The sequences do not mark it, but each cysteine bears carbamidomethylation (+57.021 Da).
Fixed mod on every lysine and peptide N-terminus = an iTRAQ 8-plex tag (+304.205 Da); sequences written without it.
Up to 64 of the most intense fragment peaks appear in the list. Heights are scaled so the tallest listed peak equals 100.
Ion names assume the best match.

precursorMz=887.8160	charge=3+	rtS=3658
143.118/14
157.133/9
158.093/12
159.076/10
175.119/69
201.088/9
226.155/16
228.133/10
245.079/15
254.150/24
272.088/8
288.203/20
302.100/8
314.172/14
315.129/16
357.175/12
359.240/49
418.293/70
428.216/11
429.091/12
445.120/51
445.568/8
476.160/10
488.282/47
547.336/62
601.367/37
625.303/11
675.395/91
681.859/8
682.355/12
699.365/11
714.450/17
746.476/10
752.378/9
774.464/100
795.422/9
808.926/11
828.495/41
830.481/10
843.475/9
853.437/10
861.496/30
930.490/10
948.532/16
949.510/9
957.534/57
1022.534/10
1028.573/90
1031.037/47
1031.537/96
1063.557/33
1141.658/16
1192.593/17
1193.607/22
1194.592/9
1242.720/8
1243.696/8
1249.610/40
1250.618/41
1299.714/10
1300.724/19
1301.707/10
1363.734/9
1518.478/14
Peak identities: 158.093: y1-NH3 | 159.076: internal GT | 175.119: y1 | 201.088: internal AE | 228.133: internal QV | 245.079: internal DE | 288.203: y2 | 302.100: internal DEG | 314.172: internal LAE | 315.129: internal AEN | 357.175: internal EQV | 359.240: y3 | 418.293: b1 | 428.216: internal LAEN | 488.282: y4 | 547.336: b2 | 601.367: y5 | 675.395: b3 | 714.450: y6 | 746.476: a4 | 774.464: b4 | 828.495: y7 | 861.496: b5 | 948.532: b6 | 957.534: y8 | 1028.573: y9 | 1063.557: b7 | 1141.658: y10 | 1192.593: b8 | 1193.607: b8 iso1 | 1194.592: b8 iso2 | 1242.720: y11 | 1249.610: b9 | 1250.618: b9 iso1 | 1299.714: y12
Peptide: LEQVSSDEGIGTLAENLLEALR
Estimated probability: 0.99
Molecular formula: C107[13C]7H193N30[15N]O41
Monoisotopic mass: 2660.4175 Da
Precursor error: +3.2 ppm
Share of listed intensity explained: 70%
Bond coverage: 21 of 21
Precursor neutral mass: 2660.426 Da
Stretches of unproven order: none

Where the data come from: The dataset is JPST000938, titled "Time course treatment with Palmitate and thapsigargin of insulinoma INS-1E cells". The sample was obtained from Rattus rattus. Sample details: material: INS-1E insulinoma cells; strain: INS-1E. The digest was prepared with trypsin. Tandem mass spectra were obtained on LTQ Orbitrap Velos by means of HCD fragmentation.